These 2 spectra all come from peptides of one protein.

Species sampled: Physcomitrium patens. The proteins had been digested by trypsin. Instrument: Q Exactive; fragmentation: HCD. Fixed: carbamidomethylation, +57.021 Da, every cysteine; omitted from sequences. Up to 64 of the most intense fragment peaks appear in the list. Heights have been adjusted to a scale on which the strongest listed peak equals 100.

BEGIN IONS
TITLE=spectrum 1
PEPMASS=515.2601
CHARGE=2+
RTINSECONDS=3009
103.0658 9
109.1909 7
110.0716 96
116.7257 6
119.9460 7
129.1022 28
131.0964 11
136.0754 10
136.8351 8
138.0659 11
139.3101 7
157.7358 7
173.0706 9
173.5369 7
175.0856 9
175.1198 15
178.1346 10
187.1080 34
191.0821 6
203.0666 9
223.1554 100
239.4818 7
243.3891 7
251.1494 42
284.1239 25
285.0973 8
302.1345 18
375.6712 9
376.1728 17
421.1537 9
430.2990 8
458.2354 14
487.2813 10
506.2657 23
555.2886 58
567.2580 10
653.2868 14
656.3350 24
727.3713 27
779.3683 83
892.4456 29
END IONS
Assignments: 175.1198 y_1+ +R, 506.2657 y_4+ +PSF, 779.3683 y_7+ +GSE, 892.4456 y_8+ +I, 251.1494 b_2+ +HI, 223.1554 a_2+, 110.0716 immonium H
Call: HIGSEPSFR [95%]
Probable second peptide in the scan: DSVATPPEGR, 2+, precursor 514.76. Ions: 203.0666 b_2+, 302.1345 b_3+, 458.2354 y_4+, 555.2886 y_5+, 656.3350 y_6+, 727.3713 y_7+

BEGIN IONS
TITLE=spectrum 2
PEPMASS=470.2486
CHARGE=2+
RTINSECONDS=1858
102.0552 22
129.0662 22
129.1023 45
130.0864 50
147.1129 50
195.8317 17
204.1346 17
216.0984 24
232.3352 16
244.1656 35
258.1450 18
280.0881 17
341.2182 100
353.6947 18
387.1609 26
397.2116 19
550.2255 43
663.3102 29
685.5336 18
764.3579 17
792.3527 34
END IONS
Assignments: 147.1129 y_1+ +K, 244.1656 y_2+ +P, 341.2182 y_3+ +P, 129.0662 b_2+ +AG, 216.0984 b_3+ +S, 129.1023 y_1-H2O+, 130.0864 y_1-NH3+, 353.6947 y_7-H2O++, 397.2116 y_8-H2O++
Call: AGSNTPAPPK [98%]

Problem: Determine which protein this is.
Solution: Uncharacterized protein (LOC112285932, A0A2K1K6D3).

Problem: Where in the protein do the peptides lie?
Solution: AGSNTPAPPK (346-355), HIGSEPSFR (698-706).

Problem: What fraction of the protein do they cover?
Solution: 19 of 1420 residues; coverage 1%.